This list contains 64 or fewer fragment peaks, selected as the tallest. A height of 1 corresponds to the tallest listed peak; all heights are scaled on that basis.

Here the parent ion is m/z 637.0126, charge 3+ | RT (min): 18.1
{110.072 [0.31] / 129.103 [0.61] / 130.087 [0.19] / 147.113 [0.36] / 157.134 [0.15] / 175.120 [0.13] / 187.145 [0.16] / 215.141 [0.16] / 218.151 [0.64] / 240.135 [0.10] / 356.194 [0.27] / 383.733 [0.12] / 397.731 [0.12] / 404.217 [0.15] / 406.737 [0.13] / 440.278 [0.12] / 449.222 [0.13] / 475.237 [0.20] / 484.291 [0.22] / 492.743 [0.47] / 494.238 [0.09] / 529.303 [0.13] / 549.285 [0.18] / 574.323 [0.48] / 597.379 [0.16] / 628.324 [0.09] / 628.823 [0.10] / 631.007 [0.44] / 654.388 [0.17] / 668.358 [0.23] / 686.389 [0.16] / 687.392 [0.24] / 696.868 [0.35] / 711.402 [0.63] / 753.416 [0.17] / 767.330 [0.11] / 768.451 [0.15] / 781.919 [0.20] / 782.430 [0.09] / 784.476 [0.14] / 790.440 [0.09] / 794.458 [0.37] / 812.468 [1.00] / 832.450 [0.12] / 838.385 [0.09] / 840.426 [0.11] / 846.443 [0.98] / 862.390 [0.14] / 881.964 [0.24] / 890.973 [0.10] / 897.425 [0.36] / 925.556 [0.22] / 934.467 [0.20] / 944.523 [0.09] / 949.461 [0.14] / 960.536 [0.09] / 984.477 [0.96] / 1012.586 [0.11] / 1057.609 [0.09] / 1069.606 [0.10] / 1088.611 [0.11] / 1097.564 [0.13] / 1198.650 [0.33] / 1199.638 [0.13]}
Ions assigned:
* 812.468 = b8
* 846.443 = b17++
* 984.477 = y10
* 218.151 = y2
* 129.103 = y1-H2O
* 574.323 = y6
* 492.743 = y10++
* 631.007 = prec-H2O+++
* 794.458 = b8-H2O
* 147.113 = y1
* 696.868 = b14++
* 1198.650 = b12
* 110.072 = Imm-H
* 356.194 = y7++
* 881.964 = b18++
* 668.358 = b13++
* 925.556 = b9
* 484.291 = b4
* 781.919 = b16++
* 130.087 = y1-NH3
* 549.285 = y11++
* 753.416 = b15++
* 597.379 = b5
* 187.145 = int. TI-CO
* 215.141 = int. TI
* 404.217 = y4
* 784.476 = a8
* 1097.564 = y11
* 406.737 = b8++
* 397.731 = b8-H2O++
* 840.426 = y8
* 1012.586 = b10
* 628.823 = y13++ iso1
* 1069.606 = b11
* 628.324 = y13++
Match: RVVELGGTISGEHGIGEAK - secure, 99%
PTMs: none | Theoretical neutral mass: 1908.0065 Da | Precursor mass error: +5.0 ppm | Explained intensity: 71% | Bond coverage: 14 of 18 | Order not fixed by the main ion series: R1-E4, G7-T8

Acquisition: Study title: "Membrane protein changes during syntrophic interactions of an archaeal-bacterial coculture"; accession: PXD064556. Species listed for the study: Nitratidesulfovibrio vulgaris str. Hildenborough and Methanococcus maripaludis S2. Experimental condition: material: whole cells; medium: CCMA medium, anaerobic, 37 °C; time: stationary phase. Peptides were generated by digestion with trypsin. The peptide ions were fragmented by HCD; the mass spectrometer was Orbitrap Exploris 480.